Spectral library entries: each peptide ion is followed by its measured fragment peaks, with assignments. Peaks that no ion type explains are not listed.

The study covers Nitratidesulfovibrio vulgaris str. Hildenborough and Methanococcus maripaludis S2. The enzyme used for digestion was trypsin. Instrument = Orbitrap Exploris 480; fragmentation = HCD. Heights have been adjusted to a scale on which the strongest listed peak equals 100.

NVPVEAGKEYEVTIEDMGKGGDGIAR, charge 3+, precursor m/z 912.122
169.134; 9.0 [VP-CO internal]
175.120; 3.1 [y1]
186.124; 52.9 [a2]
197.129; 8.1 [VP internal]
214.120; 13.2 [b2]
311.173; 3.1 [b3]
326.173; 9.7 [PVE internal]
387.219; 2.1 [y8^2+]
397.210; 5.7 [PVEA internal]
415.729; 2.0 [y9^2+]
416.265; 12.2 [y4]
481.250; 5.6 [y10^2+]
538.764; 3.6 [y11^2+]
582.328; 4.2 [PVEAGK internal]
588.312; 3.0 [y6]
593.294; 2.9 [b6-NH3]
603.287; 2.9 [y12^2+]
645.334; 16.5 [y7]
659.828; 2.8 [y13^2+]
710.353; 3.4 [y14^2+]
759.887; 1.8 [y15^2+]
773.432; 2.9 [y8]
808.738; 2.0 [y23^3+]
830.452; 11.3 [y9]
841.089; 100.0 [y24^3+]
905.935; 3.1 [y17^2+]
906.443; 6.6 [parent-NH3^3+]
961.491; 7.9 [y10]
970.461; 5.4 [y18^2+]
1034.512; 3.3 [y19^2+]
1063.025; 11.6 [y20^2+]
1076.521; 7.1 [y11]
1098.546; 11.4 [y21^2+]
1154.061; 2.5 [y22-H2O^2+]
1163.068; 10.3 [y22^2+]
1203.596; 3.0 [y23-H2O^2+]
1205.566; 10.1 [y12]
1212.595; 4.9 [y23^2+]
1252.114; 3.3 [y24-H2O^2+]
1261.134; 43.2 [y24^2+]
1318.653; 3.4 [y13]
1419.700; 5.0 [y14]
1518.763; 1.8 [y15]
Match confidence: very strong, 99%